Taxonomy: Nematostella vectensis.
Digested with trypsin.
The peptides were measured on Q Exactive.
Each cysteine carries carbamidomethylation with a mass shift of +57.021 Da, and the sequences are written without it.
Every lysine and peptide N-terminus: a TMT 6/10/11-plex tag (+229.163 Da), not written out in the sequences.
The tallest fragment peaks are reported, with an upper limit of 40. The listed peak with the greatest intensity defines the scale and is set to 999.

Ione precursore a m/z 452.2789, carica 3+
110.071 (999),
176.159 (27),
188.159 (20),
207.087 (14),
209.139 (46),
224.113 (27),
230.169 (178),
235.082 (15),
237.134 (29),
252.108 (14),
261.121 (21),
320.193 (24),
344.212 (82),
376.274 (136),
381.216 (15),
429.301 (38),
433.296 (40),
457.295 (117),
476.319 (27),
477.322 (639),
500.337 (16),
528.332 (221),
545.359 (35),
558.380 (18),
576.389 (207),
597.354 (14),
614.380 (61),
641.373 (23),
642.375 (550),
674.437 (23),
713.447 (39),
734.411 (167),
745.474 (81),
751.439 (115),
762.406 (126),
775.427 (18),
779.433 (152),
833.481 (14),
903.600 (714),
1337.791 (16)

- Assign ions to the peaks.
  376.274: y1 +K, 477.322: y2 +T, 576.389: y3 +V, 713.447: y4 +H, 344.212: b1 +N, 457.295: b2 +L, 528.332: b3 +A, 642.375: b4 +N, 779.433: b5 +H, 558.380: y3-H2O, 762.406: b5-NH3, 381.216: b5-H2O(2+), 429.301: a2, 500.337: a3, 614.380: a4, 751.439: a5, 209.139: internal HV-CO, 224.113: internal NH-CO, 237.134: internal HV, 252.108: internal NH, 110.071: immonium H, 230.169: whole tag

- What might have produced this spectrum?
  NLANHVTK
How sure: secure